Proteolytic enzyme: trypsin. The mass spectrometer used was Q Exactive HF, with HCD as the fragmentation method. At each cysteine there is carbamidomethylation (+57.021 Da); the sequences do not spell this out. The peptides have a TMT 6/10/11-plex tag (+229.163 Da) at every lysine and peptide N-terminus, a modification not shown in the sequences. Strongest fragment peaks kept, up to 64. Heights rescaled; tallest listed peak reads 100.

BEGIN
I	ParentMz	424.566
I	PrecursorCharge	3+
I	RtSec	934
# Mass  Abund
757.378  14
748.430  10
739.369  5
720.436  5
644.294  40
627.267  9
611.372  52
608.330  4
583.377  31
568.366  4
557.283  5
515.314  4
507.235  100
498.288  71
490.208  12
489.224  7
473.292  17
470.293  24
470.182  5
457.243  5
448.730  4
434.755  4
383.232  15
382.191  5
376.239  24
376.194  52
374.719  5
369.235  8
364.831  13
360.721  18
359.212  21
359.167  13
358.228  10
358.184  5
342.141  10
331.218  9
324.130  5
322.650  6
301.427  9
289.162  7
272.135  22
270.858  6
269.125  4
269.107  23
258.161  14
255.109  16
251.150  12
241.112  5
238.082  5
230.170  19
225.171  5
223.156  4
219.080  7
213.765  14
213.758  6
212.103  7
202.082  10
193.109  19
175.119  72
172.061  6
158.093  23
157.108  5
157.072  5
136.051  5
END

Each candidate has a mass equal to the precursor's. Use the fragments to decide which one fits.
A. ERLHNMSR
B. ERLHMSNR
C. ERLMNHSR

Choice B (ERLHMSNR). For the b and y ions, the match counts are 10 for A, 12 for B and 8 for C.

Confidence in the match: confident
Labelled peaks: y1-H2O = 157.11, y1-NH3 = 158.09, y1 = 175.12, int(SN) = 202.08, int(MS) = 219.08, int(LH-CO) = 223.16, intact tag = 230.17, int(HM-CO) = 241.11, int(LH) = 251.15, b2++ = 258.16, int(HM) = 269.11, y2-NH3 = 272.14, y2 = 289.16, y5++ = 322.65, a1 = 331.22, y3-H2O = 358.18, y3-NH3 = 359.17, b1 = 359.21, b4-NH3++ = 374.72, y3 = 376.19, int(LHM) = 382.19, b4++ = 383.23, y7-NH3++ = 448.73, y7++ = 457.24, int(HMSN) = 470.18, y4-H2O = 489.22, y4-NH3 = 490.21, b2-NH3 = 498.29, y4 = 507.24, b2 = 515.31, b3-NH3 = 611.37, y5-NH3 = 627.27, y5 = 644.29, y6-H2O = 739.37, b4-NH3 = 748.43, y6 = 757.38